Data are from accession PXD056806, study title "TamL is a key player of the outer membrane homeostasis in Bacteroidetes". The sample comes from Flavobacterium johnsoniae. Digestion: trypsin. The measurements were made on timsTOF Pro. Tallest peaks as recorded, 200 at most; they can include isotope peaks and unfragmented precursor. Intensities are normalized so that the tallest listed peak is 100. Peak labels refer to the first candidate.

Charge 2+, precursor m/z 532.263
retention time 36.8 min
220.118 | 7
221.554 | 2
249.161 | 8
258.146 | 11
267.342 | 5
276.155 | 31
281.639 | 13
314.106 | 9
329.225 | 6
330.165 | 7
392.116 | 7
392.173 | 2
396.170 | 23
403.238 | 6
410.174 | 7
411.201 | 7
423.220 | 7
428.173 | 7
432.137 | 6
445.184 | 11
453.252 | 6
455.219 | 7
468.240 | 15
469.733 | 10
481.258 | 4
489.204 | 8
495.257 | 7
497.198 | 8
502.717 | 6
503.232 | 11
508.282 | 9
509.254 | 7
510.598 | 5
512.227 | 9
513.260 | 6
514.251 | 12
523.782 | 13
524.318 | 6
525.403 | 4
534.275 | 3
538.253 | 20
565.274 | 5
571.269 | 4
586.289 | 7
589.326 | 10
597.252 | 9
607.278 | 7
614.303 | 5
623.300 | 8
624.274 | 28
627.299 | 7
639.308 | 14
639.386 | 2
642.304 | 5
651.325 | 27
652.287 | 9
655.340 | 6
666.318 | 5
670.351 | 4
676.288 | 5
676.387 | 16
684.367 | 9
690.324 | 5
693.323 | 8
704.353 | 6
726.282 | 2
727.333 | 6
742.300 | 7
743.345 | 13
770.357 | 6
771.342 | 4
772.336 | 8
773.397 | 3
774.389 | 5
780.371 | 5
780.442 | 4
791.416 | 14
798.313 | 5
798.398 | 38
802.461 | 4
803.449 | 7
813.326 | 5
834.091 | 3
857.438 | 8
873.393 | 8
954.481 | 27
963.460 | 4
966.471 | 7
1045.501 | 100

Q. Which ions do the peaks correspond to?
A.
ion	m/z
y2	276.16
y3	423.22
y4	538.25
y5	651.33
y6	798.40
y7 2+	468.24
y2-H2O	258.15
b3-NH3	396.17
b4-NH3	509.25
b5-H2O	623.30
b5-NH3	624.27
b6-H2O	770.36
b6-NH3	771.34

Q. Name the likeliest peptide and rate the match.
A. QHFIDFEK, high

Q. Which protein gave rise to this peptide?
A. Uncharacterized protein (Fjoh_0657, A5FM81), residues 220 to 227.

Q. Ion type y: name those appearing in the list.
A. y2, y3, y4, y5, y6 and y7.

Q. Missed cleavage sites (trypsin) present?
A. No missed sites.